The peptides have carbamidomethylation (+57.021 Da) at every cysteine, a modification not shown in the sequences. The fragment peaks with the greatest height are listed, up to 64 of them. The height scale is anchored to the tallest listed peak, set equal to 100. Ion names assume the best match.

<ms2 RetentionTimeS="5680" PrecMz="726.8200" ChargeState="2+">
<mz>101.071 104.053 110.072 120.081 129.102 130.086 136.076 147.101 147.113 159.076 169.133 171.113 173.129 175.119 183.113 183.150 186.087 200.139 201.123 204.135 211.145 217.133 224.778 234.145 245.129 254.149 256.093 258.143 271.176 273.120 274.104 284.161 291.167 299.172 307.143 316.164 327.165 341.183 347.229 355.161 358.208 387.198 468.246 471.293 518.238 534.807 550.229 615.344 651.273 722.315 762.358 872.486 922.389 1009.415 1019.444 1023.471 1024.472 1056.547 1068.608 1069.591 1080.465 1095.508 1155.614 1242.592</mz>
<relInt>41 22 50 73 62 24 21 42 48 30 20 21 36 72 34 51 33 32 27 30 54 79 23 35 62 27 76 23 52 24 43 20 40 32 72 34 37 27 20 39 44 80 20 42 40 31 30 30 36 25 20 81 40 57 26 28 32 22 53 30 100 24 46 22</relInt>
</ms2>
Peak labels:
1080.465: y9
387.198: y3
256.093: b3-H2O
175.119: y1
1009.415: y8
274.104: b3
518.238: y4
922.389: y7
355.161: b4-H2O
273.120: y2-NH3
258.143: internal GTV
104.053: Imm-M
762.358: y6
Interpretation: N(deam)GTVASCMLMPDR
Posterior probability: 0.98
Molecular formula: C57H97N17O21S3
Calculated monoisotopic mass: 1451.6207 Da
Share of listed intensity explained: 25%
Order not fixed by the main ion series: N1-T3, M8-L9, P11-D12

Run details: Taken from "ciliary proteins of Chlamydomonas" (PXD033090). The biological material was derived from Chlamydomonas reinhardtii. Sample details: strain: 21gr (CC-1690, mt+); genotype: wild type; material: cilia. Proteins were digested with trypsin. Fragmentation by HCD; spectra measured on Q Exactive HF.